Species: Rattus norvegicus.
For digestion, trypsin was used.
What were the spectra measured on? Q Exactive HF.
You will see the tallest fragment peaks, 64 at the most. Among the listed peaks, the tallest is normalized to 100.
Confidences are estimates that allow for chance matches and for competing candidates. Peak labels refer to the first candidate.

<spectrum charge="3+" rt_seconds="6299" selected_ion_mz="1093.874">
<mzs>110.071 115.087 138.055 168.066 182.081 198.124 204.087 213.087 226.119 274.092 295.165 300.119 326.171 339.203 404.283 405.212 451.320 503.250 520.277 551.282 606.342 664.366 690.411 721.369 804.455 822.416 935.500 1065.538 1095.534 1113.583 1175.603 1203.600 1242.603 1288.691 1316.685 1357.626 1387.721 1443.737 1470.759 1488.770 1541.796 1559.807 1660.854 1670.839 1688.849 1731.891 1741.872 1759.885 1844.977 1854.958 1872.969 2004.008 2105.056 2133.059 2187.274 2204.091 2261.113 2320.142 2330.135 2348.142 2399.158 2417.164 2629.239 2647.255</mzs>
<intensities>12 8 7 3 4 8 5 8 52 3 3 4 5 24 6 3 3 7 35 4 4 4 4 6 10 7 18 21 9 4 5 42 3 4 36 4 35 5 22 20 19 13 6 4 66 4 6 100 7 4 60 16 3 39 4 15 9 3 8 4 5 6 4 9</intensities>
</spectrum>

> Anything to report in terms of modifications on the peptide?
Affirmative: a TMTpro tag on the N-terminus.

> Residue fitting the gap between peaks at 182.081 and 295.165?
The residue matching the gap of 113.084 is leucine or isoleucine (L/I), residue mass 113.084.

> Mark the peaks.
y1 +Y at 182.081, y2 +L at 295.165, y4 +PQ at 520.277, b1 +(tmtpro)-V at 404.283, b3 +SD at 606.342, b4 +D at 721.369, b5 +T at 822.416, b6 +I at 935.500, b8 +MH at 1203.600, b9 +L at 1316.685, b10 +A at 1387.721, b11 +T at 1488.770, b12 +A at 1559.807, b13 +E at 1688.849, b14 +A at 1759.885, b15 +L at 1872.969, b16 +M at 2004.008, b17 +E at 2133.059, b18 +A at 2204.091, b19 +G at 2261.113, b20 +S at 2348.142, b23 +SPD at 2647.255, y3-H2O at 405.212, y4-NH3 at 503.250, b11-H2O at 1470.759, b12-H2O at 1541.796, b13-H2O at 1670.839, b14-H2O at 1741.872, b15-H2O at 1854.958, b20-H2O at 2330.135, b21-H2O at 2417.164, b23-H2O at 2629.239, a8 at 1175.603, a9 at 1288.691, a13 at 1660.854, a14 at 1731.891, a15 at 1844.977, a17 at 2105.056, a20 at 2320.142, PQ-CO internal at 198.124, PD internal at 213.087, PQ internal at 226.119, SPD internal at 300.119, PDL internal at 326.171, LPQ internal at 339.203, PDLPQ internal at 551.282, PDLPQL internal at 664.366, immonium H at 110.071

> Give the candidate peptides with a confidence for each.
(tmtpro)-VSDDTIMHLATAEALMEAGSSPDLPQLY, probability 0.99

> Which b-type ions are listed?
b1, b3, b4, b5, b6, b8, b9, b10, b11, b12, b13, b14, b15, b16, b17, b18, b19, b20 and b23.

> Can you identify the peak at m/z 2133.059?
That's b17 at m/z 2133.059, in other words the first 17 residues (VSDDTIMHLATAEALME), charge 1+.